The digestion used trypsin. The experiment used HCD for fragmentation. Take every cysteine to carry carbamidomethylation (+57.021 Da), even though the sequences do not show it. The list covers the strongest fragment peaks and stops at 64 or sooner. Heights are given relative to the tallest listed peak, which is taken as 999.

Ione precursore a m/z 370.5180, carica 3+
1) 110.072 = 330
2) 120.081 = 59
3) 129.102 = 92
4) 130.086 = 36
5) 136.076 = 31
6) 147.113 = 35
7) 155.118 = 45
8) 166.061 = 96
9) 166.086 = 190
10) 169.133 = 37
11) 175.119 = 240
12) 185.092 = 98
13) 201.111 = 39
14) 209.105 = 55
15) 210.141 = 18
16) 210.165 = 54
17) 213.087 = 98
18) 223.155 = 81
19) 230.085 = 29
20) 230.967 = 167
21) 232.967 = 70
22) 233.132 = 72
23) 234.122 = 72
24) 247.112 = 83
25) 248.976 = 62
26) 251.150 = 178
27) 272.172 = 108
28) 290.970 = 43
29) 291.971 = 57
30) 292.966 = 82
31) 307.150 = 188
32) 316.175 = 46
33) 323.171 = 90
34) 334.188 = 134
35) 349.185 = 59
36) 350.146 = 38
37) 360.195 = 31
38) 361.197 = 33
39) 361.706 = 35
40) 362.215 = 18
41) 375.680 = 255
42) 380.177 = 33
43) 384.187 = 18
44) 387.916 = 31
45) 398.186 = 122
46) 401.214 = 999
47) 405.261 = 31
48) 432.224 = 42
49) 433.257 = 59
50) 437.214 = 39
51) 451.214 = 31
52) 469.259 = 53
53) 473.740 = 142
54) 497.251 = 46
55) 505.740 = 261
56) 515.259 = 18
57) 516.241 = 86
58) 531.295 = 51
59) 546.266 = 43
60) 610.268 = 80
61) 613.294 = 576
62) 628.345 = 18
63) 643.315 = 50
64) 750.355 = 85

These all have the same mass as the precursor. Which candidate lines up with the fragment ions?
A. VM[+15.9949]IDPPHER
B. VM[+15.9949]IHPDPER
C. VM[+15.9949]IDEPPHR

Option B: VM[+15.9949]IHPDPER. The number of matched b and y ions is 7 for A, 13 for B and 7 for C.

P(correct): 99%
Labelled peaks:
imm. H	110.072
y1	175.119
internal PD-28	185.092
y3^2	201.111
internal PD	213.087
internal IH-28	223.155
b2	247.112
internal IH	251.150
y5^2	307.150
precursor-64^3	349.185
internal HPD	350.146
b3	360.195
y6^2	375.680
y3-17	384.187
internal M[+15.9949]IH	398.186
y3	401.214
y7^2	432.224
b4-64	433.257
a4	469.259
y8-64^2	473.740
b4	497.251
y8^2	505.740
y4	516.241
y5	613.294
y6	750.355